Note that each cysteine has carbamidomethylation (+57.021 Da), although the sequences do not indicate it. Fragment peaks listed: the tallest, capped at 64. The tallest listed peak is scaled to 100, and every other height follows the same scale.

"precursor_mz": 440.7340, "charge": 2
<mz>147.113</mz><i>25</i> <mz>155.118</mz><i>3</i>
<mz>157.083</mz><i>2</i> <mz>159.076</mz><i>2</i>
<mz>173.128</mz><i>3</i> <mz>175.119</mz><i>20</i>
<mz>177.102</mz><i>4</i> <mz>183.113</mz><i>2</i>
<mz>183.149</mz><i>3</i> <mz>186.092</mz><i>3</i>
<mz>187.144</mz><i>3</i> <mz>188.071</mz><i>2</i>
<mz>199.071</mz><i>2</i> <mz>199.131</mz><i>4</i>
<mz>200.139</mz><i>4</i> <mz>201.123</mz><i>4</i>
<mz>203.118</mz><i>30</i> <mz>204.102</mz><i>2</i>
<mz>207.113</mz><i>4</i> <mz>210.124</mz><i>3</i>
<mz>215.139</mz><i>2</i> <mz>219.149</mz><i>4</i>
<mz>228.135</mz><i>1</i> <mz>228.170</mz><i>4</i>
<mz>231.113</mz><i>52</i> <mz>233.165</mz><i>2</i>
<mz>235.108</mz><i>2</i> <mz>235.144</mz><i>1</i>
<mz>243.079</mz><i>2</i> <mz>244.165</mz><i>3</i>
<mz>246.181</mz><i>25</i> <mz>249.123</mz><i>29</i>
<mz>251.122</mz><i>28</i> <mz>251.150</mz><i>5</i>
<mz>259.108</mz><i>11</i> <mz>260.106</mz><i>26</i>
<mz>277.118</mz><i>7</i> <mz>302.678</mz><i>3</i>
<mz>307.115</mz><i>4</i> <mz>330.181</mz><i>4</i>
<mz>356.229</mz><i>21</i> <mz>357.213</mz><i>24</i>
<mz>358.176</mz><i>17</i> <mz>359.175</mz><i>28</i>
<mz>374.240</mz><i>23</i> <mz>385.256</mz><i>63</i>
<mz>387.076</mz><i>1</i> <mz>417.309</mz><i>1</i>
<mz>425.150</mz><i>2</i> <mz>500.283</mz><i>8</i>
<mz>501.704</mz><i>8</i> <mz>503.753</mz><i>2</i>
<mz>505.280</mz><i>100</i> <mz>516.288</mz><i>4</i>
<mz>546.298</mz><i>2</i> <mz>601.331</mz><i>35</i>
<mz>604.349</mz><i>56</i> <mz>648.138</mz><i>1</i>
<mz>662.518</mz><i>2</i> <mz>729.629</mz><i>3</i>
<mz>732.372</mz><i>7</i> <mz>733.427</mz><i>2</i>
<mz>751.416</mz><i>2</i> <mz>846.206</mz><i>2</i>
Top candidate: EFVMQVK
ID confidence: very high
Elemental formula: C40H65N9O11S | Mass error: +1.2 ppm | Intensity explained: 54% | Bond coverage: 6 of 6 | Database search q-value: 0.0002 | Order not shown by the fragments: none
Annotation: 147.113 is y1+, 200.139 is internal QV-CO, 228.135 is internal QV, 228.170 is y2-H2O+, 246.181 is y2+, 249.123 is a2+, 259.108 is b2-H2O+, 260.106 is internal MQ, 277.118 is b2+, 302.678 is y5++, 356.229 is y3-H2O+, 357.213 is y3-NH3+, 358.176 is b3-H2O+, 359.175 is internal VMQ, 374.240 is y3+, 505.280 is y4+, 604.349 is y5+, 751.416 is y6+

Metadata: The biological source of the sample is Mus musculus. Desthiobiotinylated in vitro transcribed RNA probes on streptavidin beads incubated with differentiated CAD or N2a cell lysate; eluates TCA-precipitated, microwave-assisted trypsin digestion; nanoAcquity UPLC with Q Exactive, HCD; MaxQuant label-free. Experimental condition: material: RNA pull-down eluate from differentiated neuronal cell lysate; extract: desthiobiotinylated RNA affinity purification. The enzyme used for digestion was trypsin. Spectra were acquired on Q Exactive HF. Processing: isotope clusters collapsed and converted to charge 1; other peaks left as measured.